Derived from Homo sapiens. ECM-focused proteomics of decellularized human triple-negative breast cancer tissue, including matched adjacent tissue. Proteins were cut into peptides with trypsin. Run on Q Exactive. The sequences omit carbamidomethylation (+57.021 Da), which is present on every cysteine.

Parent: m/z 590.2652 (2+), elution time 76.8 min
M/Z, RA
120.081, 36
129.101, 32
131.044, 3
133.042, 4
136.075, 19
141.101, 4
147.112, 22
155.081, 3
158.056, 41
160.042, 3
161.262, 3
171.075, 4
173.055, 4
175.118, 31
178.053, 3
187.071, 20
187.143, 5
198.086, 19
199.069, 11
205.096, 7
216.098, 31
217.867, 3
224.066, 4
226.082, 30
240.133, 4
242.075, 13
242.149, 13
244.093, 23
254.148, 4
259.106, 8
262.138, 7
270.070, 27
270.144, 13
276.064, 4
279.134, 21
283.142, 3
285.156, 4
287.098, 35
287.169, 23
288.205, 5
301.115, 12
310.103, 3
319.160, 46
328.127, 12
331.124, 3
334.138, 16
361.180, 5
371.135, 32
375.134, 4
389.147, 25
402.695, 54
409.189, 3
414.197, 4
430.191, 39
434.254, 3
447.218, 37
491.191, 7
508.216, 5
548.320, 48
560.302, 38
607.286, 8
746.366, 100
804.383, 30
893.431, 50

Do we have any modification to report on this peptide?
Yes, modified as follows: carbamylation on the N-terminus.

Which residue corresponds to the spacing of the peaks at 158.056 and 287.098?
Between the peaks lies a gap of 129.042, matching glutamate (E), for which the residue mass is 129.043.

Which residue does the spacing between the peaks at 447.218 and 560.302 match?
Between the peaks lies a gap of 113.084, matching leucine or isoleucine (L/I), for which the residue mass is 113.084.

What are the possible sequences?
(+43.01)-NEFGEIQGDK
How sure: 90%
Alternative assignments: none close

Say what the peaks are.
746.366 is y7+, 893.431 is y8+, 319.160 is y3+, 158.056 is b1+, 430.191 is y4-NH3+, 560.302 is y5+, 447.218 is y4+, 120.081 is imm F, 287.098 is b2+, 129.101 is y1-H2O+, 270.070 is b2-NH3+, 147.112 is y1+, 187.071 is internal-GE, 334.138 is internal-EFG, 242.149 is internal-IQ, 301.115 is internal-QGD, 259.106 is a2+, 262.138 is y2+, 205.096 is internal-FG, 491.191 is b4+, 414.197 is internal-IQGD, 173.055 is internal-GD